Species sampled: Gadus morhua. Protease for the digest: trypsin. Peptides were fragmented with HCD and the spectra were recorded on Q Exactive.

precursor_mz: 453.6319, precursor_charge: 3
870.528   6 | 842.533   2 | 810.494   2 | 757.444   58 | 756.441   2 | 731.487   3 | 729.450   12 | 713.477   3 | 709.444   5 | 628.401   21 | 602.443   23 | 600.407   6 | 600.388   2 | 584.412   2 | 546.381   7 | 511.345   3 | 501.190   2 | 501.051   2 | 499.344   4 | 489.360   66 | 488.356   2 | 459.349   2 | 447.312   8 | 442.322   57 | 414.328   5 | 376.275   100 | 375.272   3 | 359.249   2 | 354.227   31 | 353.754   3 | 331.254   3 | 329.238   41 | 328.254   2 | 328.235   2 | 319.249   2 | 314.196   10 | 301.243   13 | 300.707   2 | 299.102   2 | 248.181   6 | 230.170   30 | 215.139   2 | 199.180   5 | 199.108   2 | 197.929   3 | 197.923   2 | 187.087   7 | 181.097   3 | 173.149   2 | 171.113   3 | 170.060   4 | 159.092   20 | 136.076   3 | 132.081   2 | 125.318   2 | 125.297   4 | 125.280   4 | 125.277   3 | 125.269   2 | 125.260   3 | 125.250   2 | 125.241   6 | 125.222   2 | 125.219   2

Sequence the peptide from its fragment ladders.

Precursor m/z 453.6319 at 3+ works out to 1357.874 Da neutral mass.

Reading the y ions from the C-terminus, with water plus a proton (19.018) as the start:
y1 376.275: +357.257 = K(+229.16)
y2 489.360: +113.085 = L/I
y3 602.443: +113.083 = L/I
y4 731.487: +129.044 = E
Interval from the last y ion to the full peptide (MH+): 627.39 = residues not identified by this step

The b ladder begins at 1.007 (a proton) and is read from the N-terminus:
b1 329.238: +328.231 = V with the terminal +229.16
b2 442.322: +113.084 = L/I
b3 628.401: +186.079 = W
b4 757.444: +129.043 = E
b5 870.528: +113.084 = L/I
From the last b ion to the whole peptide (MH+, less water): 470.34 = possibly K(+229.16) + L/I

The assignment is (+229.16)-VIWELIK(+229.16), and calculation gives its mass as 1357.874 Da. The steps do not tell L from I, so the letters chosen there are not shown by the ladders.

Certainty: high, 99%
Annotation:
- immonium W, 159.092
- intact tag, 230.170
- a1, 301.243
- b1, 329.238
- y1-NH3, 359.249
- y1, 376.275
- a2, 414.328
- b2, 442.322
- y2, 489.360
- a3, 600.407
- y3, 602.443
- b3, 628.401
- y4-H2O, 713.477
- a4, 729.450
- y4, 731.487
- b4, 757.444
- a5, 842.533
- b5, 870.528